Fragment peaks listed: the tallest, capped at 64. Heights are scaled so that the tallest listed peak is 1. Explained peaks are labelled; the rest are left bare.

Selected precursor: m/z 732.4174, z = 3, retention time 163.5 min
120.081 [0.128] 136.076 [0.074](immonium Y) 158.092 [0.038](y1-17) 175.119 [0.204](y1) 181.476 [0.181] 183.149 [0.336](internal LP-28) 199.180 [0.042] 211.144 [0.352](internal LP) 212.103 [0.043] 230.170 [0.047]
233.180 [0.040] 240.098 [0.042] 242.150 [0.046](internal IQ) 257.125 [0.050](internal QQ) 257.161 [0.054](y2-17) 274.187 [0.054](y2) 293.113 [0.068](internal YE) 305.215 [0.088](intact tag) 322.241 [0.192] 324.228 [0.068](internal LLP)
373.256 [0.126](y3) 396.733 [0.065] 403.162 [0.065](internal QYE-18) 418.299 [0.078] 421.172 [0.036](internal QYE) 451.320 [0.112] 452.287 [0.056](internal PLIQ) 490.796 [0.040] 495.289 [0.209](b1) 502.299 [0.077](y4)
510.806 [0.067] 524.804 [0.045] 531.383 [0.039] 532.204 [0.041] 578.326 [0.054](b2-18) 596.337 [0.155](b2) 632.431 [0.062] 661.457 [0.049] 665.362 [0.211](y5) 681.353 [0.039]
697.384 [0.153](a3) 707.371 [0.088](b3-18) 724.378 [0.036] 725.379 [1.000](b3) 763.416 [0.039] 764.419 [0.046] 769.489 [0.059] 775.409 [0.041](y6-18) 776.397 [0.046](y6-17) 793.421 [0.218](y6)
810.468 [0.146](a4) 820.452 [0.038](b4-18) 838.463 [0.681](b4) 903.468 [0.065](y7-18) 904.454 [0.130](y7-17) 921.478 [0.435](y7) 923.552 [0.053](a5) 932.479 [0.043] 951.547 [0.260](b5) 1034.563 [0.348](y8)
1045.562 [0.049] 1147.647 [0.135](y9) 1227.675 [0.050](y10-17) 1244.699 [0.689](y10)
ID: [TMTpro]-W[Trp->Kynurenin]TELLPLIQQYEVVR
Confidence: probable
Also possible: none close
PTMs: a TMTpro tag on the N-terminus and oxidation to kynurenine on W1; Elemental formula: C96[13C]7H164N22[15N]2O28; Calculated monoisotopic mass: 2194.2322 Da; Intensity explained: 81%; Backbone bonds with an ion: 14 of 14; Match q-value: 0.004; From protein: Ribonuclease inhibitor (Rnh1, Q91VI7); Position in protein: 15-29; Protein's organism: Mus musculus; Precursor neutral mass: 2194.230 Da; Order not fixed by the main ion series: none

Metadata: Species in the dataset: Homo sapiens and Mus musculus. Sample conditions: run type: fraction series; material: hippocampus; tmt channels: wild type and Crbn knockout mice (4 each); fraction: 7. Proteolytic enzyme: trypsin. The instrument was Orbitrap Eclipse, and the fragmentation method was HCD.